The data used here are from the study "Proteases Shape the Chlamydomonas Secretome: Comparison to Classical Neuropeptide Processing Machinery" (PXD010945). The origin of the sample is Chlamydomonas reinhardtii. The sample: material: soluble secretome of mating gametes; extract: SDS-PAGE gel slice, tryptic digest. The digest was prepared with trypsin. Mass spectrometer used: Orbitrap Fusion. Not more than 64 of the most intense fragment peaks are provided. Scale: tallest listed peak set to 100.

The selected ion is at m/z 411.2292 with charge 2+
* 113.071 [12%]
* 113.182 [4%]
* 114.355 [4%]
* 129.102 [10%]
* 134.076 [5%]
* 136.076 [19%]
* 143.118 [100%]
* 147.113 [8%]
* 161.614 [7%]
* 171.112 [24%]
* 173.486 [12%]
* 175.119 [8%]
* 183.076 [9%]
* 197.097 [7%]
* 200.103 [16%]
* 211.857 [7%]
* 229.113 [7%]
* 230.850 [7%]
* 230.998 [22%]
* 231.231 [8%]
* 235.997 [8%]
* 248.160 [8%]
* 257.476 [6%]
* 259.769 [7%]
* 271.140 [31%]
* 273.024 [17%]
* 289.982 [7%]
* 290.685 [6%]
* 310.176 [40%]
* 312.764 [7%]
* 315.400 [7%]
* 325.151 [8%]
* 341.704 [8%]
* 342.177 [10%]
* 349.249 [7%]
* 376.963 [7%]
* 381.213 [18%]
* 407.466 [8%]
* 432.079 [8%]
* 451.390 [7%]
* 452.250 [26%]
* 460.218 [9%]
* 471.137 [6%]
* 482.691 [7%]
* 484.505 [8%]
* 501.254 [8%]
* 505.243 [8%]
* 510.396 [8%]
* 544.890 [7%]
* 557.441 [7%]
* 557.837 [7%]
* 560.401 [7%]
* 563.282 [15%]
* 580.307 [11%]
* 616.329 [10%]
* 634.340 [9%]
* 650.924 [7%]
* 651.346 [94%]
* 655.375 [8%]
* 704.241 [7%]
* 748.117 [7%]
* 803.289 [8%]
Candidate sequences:
1. AVAQAAYK 99%
Modifications: none | Molecular formula: C37H60N10O11 | Theoretical neutral mass: 820.4443 Da | Matched intensity: 52% | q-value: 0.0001 | From protein: Uncharacterized protein (CHLRE_02g081250v5, A0A2K3E0L8) | Protein positions: 72-79 | Organism: Chlamydomonas reinhardtii | Observed mass: 820.444 Da
Identified fragments:
y1-H2O: 129.102
imm Y: 136.076
a2: 143.118
y1: 147.113
b2: 171.112
internal AQ: 200.103
internal AQA: 271.140
y2: 310.176
internal AQAA: 342.177
y3: 381.213
y4: 452.250
y5-NH3: 563.282
y5: 580.307
y6: 651.346